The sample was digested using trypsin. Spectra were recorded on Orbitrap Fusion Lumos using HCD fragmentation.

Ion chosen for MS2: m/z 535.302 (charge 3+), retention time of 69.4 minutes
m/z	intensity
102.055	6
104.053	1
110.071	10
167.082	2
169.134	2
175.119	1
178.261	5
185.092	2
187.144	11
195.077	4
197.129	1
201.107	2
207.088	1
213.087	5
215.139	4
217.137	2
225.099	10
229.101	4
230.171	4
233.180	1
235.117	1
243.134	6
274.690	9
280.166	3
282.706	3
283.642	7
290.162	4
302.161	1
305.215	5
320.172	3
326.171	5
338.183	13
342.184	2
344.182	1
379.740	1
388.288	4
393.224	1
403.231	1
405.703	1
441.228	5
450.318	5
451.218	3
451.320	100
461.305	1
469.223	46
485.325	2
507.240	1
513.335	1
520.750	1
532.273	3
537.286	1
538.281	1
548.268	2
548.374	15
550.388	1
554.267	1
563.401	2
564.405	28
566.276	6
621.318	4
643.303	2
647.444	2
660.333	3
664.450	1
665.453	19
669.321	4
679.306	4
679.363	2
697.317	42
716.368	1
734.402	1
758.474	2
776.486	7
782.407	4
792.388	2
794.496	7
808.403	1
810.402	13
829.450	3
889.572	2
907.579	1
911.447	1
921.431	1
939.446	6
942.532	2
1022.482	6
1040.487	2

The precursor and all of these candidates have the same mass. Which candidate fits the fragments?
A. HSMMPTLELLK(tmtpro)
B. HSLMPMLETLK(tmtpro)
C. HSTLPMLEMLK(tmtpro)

The answer is HSLMPMLETLK(tmtpro), option B.

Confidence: 99%
Fragment ions:
  102.055 immonium E
  104.053 immonium M
  110.071 immonium H
  187.144 TL-CO internal
  197.129 TL-H2O internal
  201.107 MP-CO internal
  207.088 b2-H2O+
  215.139 TL internal
  225.099 b2+
  229.101 MP internal
  235.117 b4++
  243.134 LE internal
  282.706 y2++
  283.642 b5++
  305.215 cleaved tag
  320.172 b3-H2O+
  326.171 LET-H2O internal
  338.183 b3+
  342.184 LMP internal
  344.182 LET internal
  405.703 b7++
  441.228 a4+
  451.320 y1+
  469.223 b4+
  520.750 b9++
  538.281 a5+
  548.268 b5-H2O+
  564.405 y2+
  566.276 b5+
  647.444 y3-H2O+
  665.453 y3+
  669.321 a6+
  679.306 b6-H2O+
  697.317 b6+
  776.486 y4-H2O+
  782.407 a7+
  792.388 b7-H2O+
  794.496 y4+
  810.402 b7+
  889.572 y5-H2O+
  907.579 y5+
  911.447 a8+
  921.431 b8-H2O+
  939.446 b8+
  1022.482 b9-H2O+
  1040.487 b9+